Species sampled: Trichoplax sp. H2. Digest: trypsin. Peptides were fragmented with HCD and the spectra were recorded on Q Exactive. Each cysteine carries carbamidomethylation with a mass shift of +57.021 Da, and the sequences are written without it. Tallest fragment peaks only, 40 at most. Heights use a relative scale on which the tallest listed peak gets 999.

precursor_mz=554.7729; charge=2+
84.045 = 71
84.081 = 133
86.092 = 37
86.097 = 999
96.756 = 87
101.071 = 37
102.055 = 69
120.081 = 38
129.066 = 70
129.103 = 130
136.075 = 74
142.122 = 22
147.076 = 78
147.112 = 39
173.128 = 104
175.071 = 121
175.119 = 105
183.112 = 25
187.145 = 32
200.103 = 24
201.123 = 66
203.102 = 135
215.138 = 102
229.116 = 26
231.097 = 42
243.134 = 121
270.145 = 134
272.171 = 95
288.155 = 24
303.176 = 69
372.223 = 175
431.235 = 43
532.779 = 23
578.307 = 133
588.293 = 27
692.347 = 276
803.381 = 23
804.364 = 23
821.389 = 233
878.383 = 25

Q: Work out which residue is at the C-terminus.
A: It is arginine (R).

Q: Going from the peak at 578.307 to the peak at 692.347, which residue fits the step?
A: The gap amounts to 114.040; the matching residue is asparagine (N) at residue mass 114.043.

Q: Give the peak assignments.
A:
y1 175.12
y2 303.18
y3 431.24
y4 578.31
y5 692.35
y6 821.39
b2 175.07
b3 288.16
y6-H2O 803.38
y6-NH3 804.36
b3-H2O 270.15
a2 147.08
int(SI-CO) 173.13
int(SI-H2O) 183.11
int(SI) 201.12
int(IE-CO) 215.14
int(IE) 243.13
immonium E-H2O 84.05
immonium L/I 86.10
immonium Q 101.07
immonium E 102.06
immonium F 120.08

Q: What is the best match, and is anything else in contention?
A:
1. SSIENFQQR (99%)

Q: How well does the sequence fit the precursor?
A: Against the calculated m/z of 554.7727, the error is +0.3 ppm.

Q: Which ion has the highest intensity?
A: m/z 86.097: immonium L/I, the immonium ion of leucine or isoleucine.

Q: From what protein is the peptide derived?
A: Phospholipid-transporting ATPase (TRIADDRAFT_23045, B3RSC3, Trichoplax adhaerens), residues 680 to 688.